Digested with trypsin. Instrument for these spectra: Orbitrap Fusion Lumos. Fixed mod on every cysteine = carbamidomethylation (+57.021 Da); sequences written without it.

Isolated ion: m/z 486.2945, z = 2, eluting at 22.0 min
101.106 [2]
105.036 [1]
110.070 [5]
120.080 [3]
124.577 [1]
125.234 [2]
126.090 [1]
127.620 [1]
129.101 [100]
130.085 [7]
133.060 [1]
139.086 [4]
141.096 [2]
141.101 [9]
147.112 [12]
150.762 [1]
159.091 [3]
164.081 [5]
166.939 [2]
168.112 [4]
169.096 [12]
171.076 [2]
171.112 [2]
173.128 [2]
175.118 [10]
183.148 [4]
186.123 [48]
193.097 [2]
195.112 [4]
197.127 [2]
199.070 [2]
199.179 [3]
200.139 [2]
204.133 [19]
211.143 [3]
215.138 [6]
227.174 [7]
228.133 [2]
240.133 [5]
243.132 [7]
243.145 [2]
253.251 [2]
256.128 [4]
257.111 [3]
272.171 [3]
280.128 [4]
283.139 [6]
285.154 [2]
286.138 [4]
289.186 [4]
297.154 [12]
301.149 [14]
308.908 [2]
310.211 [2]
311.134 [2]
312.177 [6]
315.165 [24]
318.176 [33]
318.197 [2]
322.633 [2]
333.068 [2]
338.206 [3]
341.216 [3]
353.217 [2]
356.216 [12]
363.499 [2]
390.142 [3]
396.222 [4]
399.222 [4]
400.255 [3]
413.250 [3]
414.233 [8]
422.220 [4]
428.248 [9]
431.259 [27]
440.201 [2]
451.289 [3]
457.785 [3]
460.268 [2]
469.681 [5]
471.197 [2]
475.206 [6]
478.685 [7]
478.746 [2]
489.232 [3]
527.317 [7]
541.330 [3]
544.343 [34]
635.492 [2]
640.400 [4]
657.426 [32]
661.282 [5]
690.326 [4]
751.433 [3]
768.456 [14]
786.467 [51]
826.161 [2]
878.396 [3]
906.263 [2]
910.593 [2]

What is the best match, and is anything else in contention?
GKEILLNGK (very strong, 99%)

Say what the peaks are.
ion	m/z
imm K	101.106
y1-H2O	129.101
y1-NH3	130.085
y1	147.112
b2-H2O	168.112
b2-NH3	169.096
b2	186.123
internal IL-CO	199.179
internal LN-CO	200.139
y2	204.133
internal EI-CO	215.138
internal IL	227.174
internal LN	228.133
internal EI	243.132
internal LNG	285.154
b3-H2O	297.154
y3-NH3	301.149
b3	315.165
y3	318.176
internal EIL-H2O	338.206
internal LLN	341.216
internal EIL	356.216
a4	400.255
y4-H2O	413.250
y4-NH3	414.233
b4	428.248
y4	431.259
y8++	457.785
y5-NH3	527.317
b5	541.330
y5	544.343
y6-NH3	640.400
y6	657.426
b7-NH3	751.433
b7	768.456
y7	786.467

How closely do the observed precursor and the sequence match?
The expected m/z is 486.2978, making the error -6.9 ppm.

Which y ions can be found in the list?
y1, y2, y3, y4, y5, y6, y7 and y8.